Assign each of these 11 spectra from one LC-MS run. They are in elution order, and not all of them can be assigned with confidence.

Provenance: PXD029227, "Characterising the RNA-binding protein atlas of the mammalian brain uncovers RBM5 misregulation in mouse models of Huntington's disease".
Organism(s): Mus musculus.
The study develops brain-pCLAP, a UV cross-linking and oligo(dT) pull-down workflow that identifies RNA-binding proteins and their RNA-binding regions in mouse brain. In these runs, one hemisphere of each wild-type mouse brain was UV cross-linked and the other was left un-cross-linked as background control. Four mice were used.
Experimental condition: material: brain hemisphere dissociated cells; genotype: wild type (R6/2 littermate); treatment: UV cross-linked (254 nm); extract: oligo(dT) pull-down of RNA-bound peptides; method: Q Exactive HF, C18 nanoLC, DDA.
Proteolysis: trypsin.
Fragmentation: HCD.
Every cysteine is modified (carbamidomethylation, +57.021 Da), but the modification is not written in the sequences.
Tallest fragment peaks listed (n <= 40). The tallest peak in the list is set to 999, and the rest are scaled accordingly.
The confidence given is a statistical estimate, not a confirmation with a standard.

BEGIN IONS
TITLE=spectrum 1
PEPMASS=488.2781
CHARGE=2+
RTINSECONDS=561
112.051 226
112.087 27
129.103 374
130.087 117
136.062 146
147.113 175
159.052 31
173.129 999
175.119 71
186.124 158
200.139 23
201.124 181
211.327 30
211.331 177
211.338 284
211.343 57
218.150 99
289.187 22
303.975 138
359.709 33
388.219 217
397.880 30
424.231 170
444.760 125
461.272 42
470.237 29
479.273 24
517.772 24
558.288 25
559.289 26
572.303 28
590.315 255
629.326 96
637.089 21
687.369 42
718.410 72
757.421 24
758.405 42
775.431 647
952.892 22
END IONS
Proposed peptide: SLGKETAAAK, probability 99%
Formula: C41H74N12O15 | Share of listed intensity explained: 69% | Order taken from the database: T6-A7
Ion assignments:
y(1)-18	129.103
y(1)-17	130.087
y(1)	147.113
a(2)	173.129
int GK	186.124
y(2)-18	200.139
b(2)	201.124
y(2)	218.150
y(3)	289.187
y(7)^2	359.709
y(8)^2	388.219
y(9)^2	444.760
y(5)	461.272
precursor-18^2	479.273
y(6)-18	572.303
y(6)	590.315
b(7)	687.369
y(7)	718.410
y(8)-18	757.421
b(8)	758.405
y(8)	775.431

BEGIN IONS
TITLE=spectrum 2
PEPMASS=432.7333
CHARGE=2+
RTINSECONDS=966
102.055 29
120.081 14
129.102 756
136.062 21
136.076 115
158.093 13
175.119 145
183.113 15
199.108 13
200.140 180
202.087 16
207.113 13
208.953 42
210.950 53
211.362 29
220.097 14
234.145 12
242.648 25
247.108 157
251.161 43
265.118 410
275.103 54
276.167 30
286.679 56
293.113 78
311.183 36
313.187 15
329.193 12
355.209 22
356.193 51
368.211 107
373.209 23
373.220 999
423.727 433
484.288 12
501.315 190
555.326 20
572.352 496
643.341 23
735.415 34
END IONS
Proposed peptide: EYAKPTR, probability 99%
Formula: C38H61N11O12 | Share of listed intensity explained: 74% | Order taken from the database: none
Ion assignments:
a(1)	102.055
imm. Y	136.076
y(1)-17	158.093
y(1)	175.119
int PT	199.108
int AK	200.140
y(4)-17^2	242.648
y(4)^2	251.161
a(2)	265.118
b(2)-18	275.103
y(2)	276.167
y(5)^2	286.679
b(2)	293.113
y(3)-18	355.209
y(3)-17	356.193
y(6)^2	368.211
y(3)	373.220
precursor-18^2	423.727
y(4)-17	484.288
y(4)	501.315
y(5)-17	555.326
y(5)	572.352
y(6)	735.415

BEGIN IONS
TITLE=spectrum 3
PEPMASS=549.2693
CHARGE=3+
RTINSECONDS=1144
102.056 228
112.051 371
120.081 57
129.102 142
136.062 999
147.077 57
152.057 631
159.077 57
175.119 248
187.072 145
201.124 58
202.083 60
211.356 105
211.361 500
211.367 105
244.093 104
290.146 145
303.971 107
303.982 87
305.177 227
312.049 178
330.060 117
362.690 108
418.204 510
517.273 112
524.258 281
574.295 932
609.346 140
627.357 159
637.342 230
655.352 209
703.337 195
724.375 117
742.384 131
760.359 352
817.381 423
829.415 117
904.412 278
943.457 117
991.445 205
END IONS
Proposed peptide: EGGR(me2)GGISSGGEGVQDR, probability 85%
Formula: C64H108N24O27 | Share of listed intensity explained: 59% | Order taken from the database: E1-G2, R4-I7
Ion assignments:
a(1)	102.056
a(2)	159.077
y(1)	175.119
b(2)	187.072
int IS	201.124
int SGG	202.083
b(3)	244.093
y(2)	290.146
b(8)-18^2	362.690
y(3)	418.204
y(4)	517.273
b(6)-18	524.258
y(5)	574.295
a(7)	627.357
b(7)-18	637.342
b(7)	655.352
y(6)	703.337
b(8)-18	724.375
b(8)	742.384
y(7)	760.359
y(8)	817.381
b(9)	829.415
y(9)	904.412
b(11)	943.457
y(10)	991.445

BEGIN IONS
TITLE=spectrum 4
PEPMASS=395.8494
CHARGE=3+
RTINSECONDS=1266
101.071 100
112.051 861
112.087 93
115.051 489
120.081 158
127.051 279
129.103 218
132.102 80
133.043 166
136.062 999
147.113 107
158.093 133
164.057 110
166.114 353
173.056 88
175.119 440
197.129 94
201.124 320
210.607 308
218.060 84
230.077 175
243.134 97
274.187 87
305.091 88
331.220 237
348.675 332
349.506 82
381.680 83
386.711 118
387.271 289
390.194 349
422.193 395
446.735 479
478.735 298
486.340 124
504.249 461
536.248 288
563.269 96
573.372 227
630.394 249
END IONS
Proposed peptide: GGDLM(diox)AYDRR, probability 90%
Formula: C47H76N16O18S | Share of listed intensity explained: 29% | Order taken from the database: M5-D8
Ion assignments:
imm. R-17	112.087
b(2)	115.051
y(1)-17	158.093
y(2)^2	166.114
y(1)	175.119
b(3)	230.077
y(2)	331.220
y(6)^2	422.193
y(7)^2	478.735
y(8)^2	536.248

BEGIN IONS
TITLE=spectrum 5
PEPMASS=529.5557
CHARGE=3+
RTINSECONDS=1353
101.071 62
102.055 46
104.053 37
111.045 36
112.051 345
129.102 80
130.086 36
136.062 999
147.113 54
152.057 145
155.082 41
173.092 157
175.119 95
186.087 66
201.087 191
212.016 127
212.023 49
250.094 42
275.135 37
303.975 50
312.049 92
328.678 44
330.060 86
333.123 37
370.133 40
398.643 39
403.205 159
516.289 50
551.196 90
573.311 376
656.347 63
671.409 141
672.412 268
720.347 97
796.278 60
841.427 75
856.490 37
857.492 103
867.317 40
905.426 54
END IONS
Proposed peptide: M(diox)GQMAMGGAM(ox)GINNR, probability 45%; MGQM(diox)AMGGAM(ox)GINNR, probability 40%
Too few site-determining ions to place the modification firmly.
Ion assignments (top candidate):
imm. Q	101.071
imm. M	104.053
y(1)	175.119
int GGA	186.087
int GGAM(ox)	333.123
y(3)	403.205
y(4)	516.289
b(5)	551.196
y(5)	573.311
y(6)-64	656.347
y(6)	720.347
b(8)	796.278
y(9)-64	841.427
b(9)	867.317
y(9)	905.426

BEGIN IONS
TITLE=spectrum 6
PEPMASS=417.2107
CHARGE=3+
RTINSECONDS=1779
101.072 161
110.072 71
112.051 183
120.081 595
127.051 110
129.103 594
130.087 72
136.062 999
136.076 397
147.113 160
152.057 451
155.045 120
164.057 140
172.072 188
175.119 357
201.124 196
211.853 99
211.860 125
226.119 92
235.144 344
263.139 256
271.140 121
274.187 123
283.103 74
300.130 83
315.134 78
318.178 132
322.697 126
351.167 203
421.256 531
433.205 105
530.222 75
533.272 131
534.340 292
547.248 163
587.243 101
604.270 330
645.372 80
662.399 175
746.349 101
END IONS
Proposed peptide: VYVGNLGNN(deam)GNK, probability 98%
Formula: C53H84N16O19 | Share of listed intensity explained: 34% | Order taken from the database: V1-Y2, V3-N5, G10-N11
Ion assignments:
y(1)-18	129.103
y(1)-17	130.087
imm. Y	136.076
y(1)	147.113
a(2)	235.144
b(2)	263.139
int VGN	271.140
y(3)	318.178
y(4)	433.205
y(5)-17	530.222
b(5)	533.272
y(5)	547.248
y(6)-17	587.243
y(6)	604.270

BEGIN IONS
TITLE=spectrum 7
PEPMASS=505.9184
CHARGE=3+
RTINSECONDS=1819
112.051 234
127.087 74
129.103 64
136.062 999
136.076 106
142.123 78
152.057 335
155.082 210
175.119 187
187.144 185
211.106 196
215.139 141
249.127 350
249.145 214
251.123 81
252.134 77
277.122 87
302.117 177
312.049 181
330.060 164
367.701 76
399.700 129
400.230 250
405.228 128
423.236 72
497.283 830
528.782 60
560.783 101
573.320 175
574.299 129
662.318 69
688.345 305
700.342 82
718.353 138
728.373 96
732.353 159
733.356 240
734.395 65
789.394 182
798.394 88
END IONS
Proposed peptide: SGPPGPPGAP(ox)GMPPGGR(me), probability 15%; SGPPGPPGAPGM(ox)PPGGR(me), probability 15%
Too few site-determining ions to place the modification firmly.
Ion assignments (top candidate):
y(5)^2	249.145
int GPP	252.134
int P(ox)GM	302.117
y(8)^2	399.700
y(4)	400.230
y(5)	497.283
y(12)^2	560.783
b(9)-18	700.342
b(9)	718.353
y(8)	798.394

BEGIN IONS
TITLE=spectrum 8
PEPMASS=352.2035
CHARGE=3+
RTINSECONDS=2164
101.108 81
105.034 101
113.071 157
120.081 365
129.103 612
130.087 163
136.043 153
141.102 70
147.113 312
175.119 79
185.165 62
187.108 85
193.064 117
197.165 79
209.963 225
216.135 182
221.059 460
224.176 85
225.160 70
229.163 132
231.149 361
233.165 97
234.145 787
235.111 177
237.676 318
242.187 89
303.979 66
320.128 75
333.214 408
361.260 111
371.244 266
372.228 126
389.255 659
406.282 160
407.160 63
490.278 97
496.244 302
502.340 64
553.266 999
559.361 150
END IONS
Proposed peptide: KLFIGM(diox)VSK, probability 90%
Formula: C48H83N11O13S | Share of listed intensity explained: 74% | Order taken from the database: K1-L2
Ion assignments:
a(1)	101.108
imm. F	120.081
y(1)-18	129.103
y(1)-17	130.087
y(1)	147.113
int VS	187.108
int GM(diox)-28	193.064
y(2)-18	216.135
int GM(diox)	221.059
b(2)-18	224.176
b(2)-17	225.160
y(2)	234.145
b(2)	242.187
int GM(diox)V	320.128
y(3)	333.214
a(3)	361.260
b(3)-18	371.244
b(3)-17	372.228
b(3)	389.255
int GM(diox)VS	407.160
y(4)	496.244
b(4)	502.340
y(5)	553.266
b(5)	559.361

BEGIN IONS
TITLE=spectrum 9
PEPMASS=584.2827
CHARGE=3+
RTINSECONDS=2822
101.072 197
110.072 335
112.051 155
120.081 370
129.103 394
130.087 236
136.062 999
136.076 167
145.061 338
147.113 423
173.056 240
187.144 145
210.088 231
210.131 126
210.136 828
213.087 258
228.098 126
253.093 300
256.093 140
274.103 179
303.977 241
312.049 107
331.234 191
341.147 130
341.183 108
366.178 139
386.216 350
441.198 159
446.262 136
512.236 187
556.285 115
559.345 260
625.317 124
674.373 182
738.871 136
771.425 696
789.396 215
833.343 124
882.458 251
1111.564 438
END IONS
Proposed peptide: N(deam)GTLDHPDQPDLDAIK isolated at M+1, probability 90%
Formula: C74H116N20O29 | Share of listed intensity explained: 66% | Order taken from the database: N1-G2, L4-H6, P7-Q9, A14-I15
Ion assignments:
imm. Q	101.072
imm. H	110.072
y(1)-18	129.103
y(1)-17	130.087
a(2)	145.061
y(1)	147.113
b(2)	173.056
int PD	213.087
int DH	253.093
b(3)-18	256.093
b(3)	274.103
y(3)	331.234
int PDQ	341.147
int LDH	366.178
y(7)^2	386.216
int PDLD	441.198
y(4)	446.262
int PDLDA	512.236
y(10)^2	556.285
y(5)	559.345
int PDLDAI	625.317
y(6)	674.373
y(13)^2	738.871
y(7)	771.425
y(14)^2	789.396
b(8)-18	833.343
y(8)-17	882.458
y(10)	1111.564

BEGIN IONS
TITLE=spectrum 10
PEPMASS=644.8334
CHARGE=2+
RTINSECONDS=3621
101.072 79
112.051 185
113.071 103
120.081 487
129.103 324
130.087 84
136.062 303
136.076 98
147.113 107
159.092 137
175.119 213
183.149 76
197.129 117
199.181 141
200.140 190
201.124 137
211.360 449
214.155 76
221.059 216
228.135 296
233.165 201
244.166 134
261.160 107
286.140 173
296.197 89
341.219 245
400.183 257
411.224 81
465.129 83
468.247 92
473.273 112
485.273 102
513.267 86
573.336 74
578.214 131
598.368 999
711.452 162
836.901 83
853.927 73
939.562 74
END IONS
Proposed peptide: GM(diox)EDLIPLVNR, probability 85%
Formula: C54H93N15O19S | Share of listed intensity explained: 26% | Order taken from the database: G1-M2, P7-N10
Ion assignments:
y(1)	175.119
b(2)	221.059
b(4)	465.129
b(5)	578.214
y(5)	598.368
y(6)	711.452
y(8)	939.562

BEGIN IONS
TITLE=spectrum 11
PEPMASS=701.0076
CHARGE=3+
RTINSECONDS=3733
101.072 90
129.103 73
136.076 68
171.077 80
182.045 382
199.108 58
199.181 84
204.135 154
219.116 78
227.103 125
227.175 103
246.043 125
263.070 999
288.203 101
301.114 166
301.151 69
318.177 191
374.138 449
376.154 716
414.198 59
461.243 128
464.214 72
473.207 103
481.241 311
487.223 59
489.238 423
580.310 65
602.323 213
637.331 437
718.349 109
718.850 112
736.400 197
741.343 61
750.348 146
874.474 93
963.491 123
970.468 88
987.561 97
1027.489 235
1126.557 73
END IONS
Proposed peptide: DM(ox)IILPEM(diox)VGSMVGVYNGK, probability 45%; DM(ox)IILPEMVGSM(diox)VGVYNGK, probability 40%
Too few site-determining ions to place the modification firmly.
Ion assignments (top candidate):
y(1)-18	129.103
imm. Y	136.076
int PE-28	199.108
int II-28	199.181
y(2)	204.135
int PE	227.103
int II	227.175
b(2)	263.070
y(3)-17	301.151
y(3)	318.177
b(3)	376.154
a(4)	461.243
y(4)-17	464.214
y(4)	481.241
b(4)	489.238
y(5)	580.310
b(5)	602.323
y(6)	637.331
y(7)	736.400
y(14)-18^2	741.343
y(14)^2	750.348